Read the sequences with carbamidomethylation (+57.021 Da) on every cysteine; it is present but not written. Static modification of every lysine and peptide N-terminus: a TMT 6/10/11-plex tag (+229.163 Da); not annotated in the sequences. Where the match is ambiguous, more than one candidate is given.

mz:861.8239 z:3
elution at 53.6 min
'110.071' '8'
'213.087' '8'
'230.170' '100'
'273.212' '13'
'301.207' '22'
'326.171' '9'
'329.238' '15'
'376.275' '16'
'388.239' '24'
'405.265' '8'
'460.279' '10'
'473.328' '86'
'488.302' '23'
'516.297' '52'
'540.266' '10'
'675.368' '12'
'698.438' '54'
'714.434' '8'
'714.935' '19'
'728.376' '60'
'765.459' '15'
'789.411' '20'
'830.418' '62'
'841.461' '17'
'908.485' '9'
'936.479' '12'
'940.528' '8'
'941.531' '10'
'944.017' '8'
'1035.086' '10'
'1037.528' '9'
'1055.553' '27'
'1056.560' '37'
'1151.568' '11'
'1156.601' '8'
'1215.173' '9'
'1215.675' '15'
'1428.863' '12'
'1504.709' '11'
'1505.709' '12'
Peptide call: ASQPDLVDTPTSSKPQPK
Estimated probability: 0.99
Also possible: none
Mods: only the fixed ones | Molecular formula: C105[13C]12H194N25[15N]3O36 | Calculated mass: 2582.4524 Da | Intensity explained: 62% | Bond coverage: 11 of 17 | Source protein: Proliferation marker protein Ki-67 (MKI67, P46013) | Location: 1739-1756 | Residues the ladder does not order: P4-D5, P10-K14, P15-Q16
Ions assigned: 376.275 [y1 +K], 473.328 [y2 +P], 698.438 [y4 +PQ], 714.434 [y9^2], 301.207 [b1 +A], 388.239 [b2 +S], 516.297 [b3 +Q], 728.376 [b5 +PD], 841.461 [b6 +L], 940.528 [b7 +V], 1055.553 [b8 +D], 1156.601 [b9 +T], 273.212 [a1], 488.302 [a3], 213.087 [PD internal], 326.171 [PDL internal], 540.266 [PDLVD internal], 230.170 [tag ion]

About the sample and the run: The study covers Homo sapiens and Bos taurus. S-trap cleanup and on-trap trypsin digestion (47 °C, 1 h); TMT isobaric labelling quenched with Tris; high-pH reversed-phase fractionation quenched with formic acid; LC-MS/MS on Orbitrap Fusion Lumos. Recorded for this sample: strain: MM.1S; material: cells. Protein cleavage by trypsin. The instrument was Orbitrap Fusion Lumos, and the fragmentation method was HCD.